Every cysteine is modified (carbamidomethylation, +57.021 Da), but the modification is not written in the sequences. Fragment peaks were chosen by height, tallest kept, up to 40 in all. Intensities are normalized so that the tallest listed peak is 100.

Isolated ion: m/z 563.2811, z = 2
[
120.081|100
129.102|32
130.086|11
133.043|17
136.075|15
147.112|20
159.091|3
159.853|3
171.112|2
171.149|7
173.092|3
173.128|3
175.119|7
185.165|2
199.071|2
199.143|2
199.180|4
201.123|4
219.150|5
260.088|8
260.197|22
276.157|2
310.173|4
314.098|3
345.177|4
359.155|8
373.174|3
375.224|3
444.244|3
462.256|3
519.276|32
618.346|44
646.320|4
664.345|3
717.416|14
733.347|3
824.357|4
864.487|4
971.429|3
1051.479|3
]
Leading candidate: TCFVVGSDLK - probable, 90%
Modifications: only the fixed ones; Theoretical neutral mass: 1124.5536 Da; Error: -5.3 ppm; Intensity explained: 79%; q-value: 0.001; Measured neutral mass: 1124.548 Da; Peptide ends: one end was not made by the enzyme; Order taken from the database: T1-C2
What each peak is: 120.081: immonium F, 618.346: y6+, 129.102: y1-H2O+, 519.276: y5+, 260.197: y2+, 147.112: y1+, 133.043: immonium C(cam), 717.416: y7+, 130.086: y1-NH3+, 260.088: int GSD, 359.155: int VGSD, 171.149: int VV-CO, 864.487: y8+, 373.174: int GSDL, 444.244: y4-H2O+, 462.256: y4+, 375.224: y3+, 199.143: int VV

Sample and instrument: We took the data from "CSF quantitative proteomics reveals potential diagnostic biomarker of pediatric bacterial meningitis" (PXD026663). The specimen is from Homo sapiens. Experimental condition: material: cerebrospinal fluid. Protein digestion was performed with trypsin. Spectra were acquired on Q Exactive. Multiply charged fragments may be listed at their singly charged m/z, since the data were charge-deconvoluted.